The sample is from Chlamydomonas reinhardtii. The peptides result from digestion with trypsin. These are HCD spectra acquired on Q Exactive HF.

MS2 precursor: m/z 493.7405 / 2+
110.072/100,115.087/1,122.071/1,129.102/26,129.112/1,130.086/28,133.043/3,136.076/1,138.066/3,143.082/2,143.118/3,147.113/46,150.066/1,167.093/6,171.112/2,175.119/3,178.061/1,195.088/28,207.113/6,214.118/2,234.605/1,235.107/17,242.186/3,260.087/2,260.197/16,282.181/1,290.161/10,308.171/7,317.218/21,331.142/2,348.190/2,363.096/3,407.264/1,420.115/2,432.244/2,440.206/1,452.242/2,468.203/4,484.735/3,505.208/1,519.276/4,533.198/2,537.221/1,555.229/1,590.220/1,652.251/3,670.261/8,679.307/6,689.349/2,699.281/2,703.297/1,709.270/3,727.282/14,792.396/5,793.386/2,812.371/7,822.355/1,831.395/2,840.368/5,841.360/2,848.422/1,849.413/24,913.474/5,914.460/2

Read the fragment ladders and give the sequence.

The precursor has m/z 493.7405 and charge 2+, which gives a neutral mass of 985.466 Da.

y ladder as read from the C-terminus, with water plus a proton (19.018) as the base:
y1 147.113: +128.095 = K
y2 260.197: +113.084 = L/I
y3 317.218: +57.021 = G
y4 432.244: +115.026 = D
y5 519.276: +87.032 = S
y6 679.307: +160.031 = C(+57.02)
y7 792.396: +113.089 = L/I
y8 849.413: +57.017 = G
From the last y ion up to MH+: 137.06 = H

Here is the b series, read from the N-terminus and starting from a proton (1.007):
b2 195.088: +194.081 = possibly G + H
b3 308.171: +113.083 = L/I
b4 468.203: +160.032 = C(+57.02)
b5 555.229: +87.026 = S
b6 670.261: +115.032 = D
b7 727.282: +57.021 = G
b8 840.368: +113.086 = L/I
What remains between the final b ion and the whole peptide (MH+, less water)? 128.10 = K

The assignment is HGLC[Carbamidomethyl]SDGLK, and calculation gives its mass as 985.465 Da. The ladders do not distinguish L from I.

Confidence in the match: confident
What each peak is: 110.072 [Imm-H] | 129.102 [y1-H2O] | 130.086 [y1-NH3] | 133.043 [Imm-C(cam)] | 143.118 [internal GL-CO] | 147.113 [y1] | 167.093 [a2] | 171.112 [internal GL] | 195.088 [b2] | 234.605 [b4(2+)] | 242.186 [y2-H2O] | 260.087 [internal SDG] | 260.197 [y2] | 290.161 [b3-H2O] | 308.171 [b3] | 317.218 [y3] | 331.142 [internal GLC[Carbamidomethyl]] | 363.096 [internal C[Carbamidomethyl]SD] | 420.115 [internal C[Carbamidomethyl]SDG] | 432.244 [y4] | 440.206 [a4] | 468.203 [b4] | 484.735 [p-H2O(2+)] | 519.276 [y5] | 537.221 [b5-H2O] | 555.229 [b5] | 652.251 [b6-H2O] | 670.261 [b6] | 679.307 [y6] | 709.270 [b7-H2O] | 727.282 [b7] | 792.396 [y7] | 812.371 [a8] | 822.355 [b8-H2O] | 831.395 [y8-H2O] | 840.368 [b8] | 849.413 [y8]